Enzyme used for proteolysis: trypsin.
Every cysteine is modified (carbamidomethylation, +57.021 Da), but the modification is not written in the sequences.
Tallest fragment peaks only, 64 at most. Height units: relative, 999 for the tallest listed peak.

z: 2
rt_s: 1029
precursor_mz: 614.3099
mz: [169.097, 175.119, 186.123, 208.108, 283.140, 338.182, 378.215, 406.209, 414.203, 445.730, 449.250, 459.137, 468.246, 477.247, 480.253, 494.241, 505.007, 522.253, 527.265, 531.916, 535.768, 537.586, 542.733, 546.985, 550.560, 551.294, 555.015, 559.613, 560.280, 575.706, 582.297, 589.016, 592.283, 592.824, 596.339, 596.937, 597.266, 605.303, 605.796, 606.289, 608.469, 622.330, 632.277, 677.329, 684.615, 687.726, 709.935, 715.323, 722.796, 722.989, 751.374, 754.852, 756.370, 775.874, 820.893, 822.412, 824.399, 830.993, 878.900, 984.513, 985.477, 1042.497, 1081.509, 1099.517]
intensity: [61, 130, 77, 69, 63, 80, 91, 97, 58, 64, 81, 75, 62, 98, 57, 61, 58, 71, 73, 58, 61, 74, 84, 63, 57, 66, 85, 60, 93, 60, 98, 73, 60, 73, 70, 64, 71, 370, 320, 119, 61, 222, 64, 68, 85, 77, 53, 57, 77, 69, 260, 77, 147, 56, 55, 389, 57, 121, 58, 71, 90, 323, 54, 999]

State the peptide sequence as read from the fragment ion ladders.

For the precursor at m/z 614.3099 in charge state 2+, the neutral mass is 1226.605 Da.

y series, C-terminal residue first, counted from water plus a proton (19.018):
y1 175.119: +156.101 = R
y2 338.182: +163.063 = Y
y4 480.253: +142.071 = maybe A + A
y5 551.294: +71.041 = A
y6 622.330: +71.036 = A
y7 751.374: +129.044 = E
y8 822.412: +71.038 = A
y9 985.477: +163.065 = Y
y10 1042.497: +57.020 = G
y11 1099.517: +57.020 = G
Beyond the last y ion, up to the whole peptide (MH+): 128.10 = K

The b series goes from the N-terminus, and its starting value is a proton (1.007):
b2 186.123: +185.116 = a gap (could be G + K, in either order)
b4 406.209: +220.086 = a gap (could be G + Y, in either order)
b5 477.247: +71.038 = A
b6 606.289: +129.042 = E
b7 677.329: +71.040 = A

So far the sequence reads KGGYAEAA{142.071}YR, with masses in place of the unread parts.

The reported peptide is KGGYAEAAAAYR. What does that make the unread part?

- AA: calculated 142.074, observed 142.071
The peptide's calculated mass is 1226.604 Da.

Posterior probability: 99%
Peak annotations:
175.119 → y1
338.182 → y2
480.253 → y4
551.294 → y5
622.330 → y6
751.374 → y7
822.412 → y8
985.477 → y9
1042.497 → y10
1099.517 → y11
186.123 → b2
406.209 → b4
477.247 → b5
606.289 → b6
677.329 → b7
1081.509 → y11-H2O
169.097 → b2-NH3
378.215 → a4
449.250 → a5
605.303 → precursor-H2O(2+)
605.796 → precursor-NH3(2+)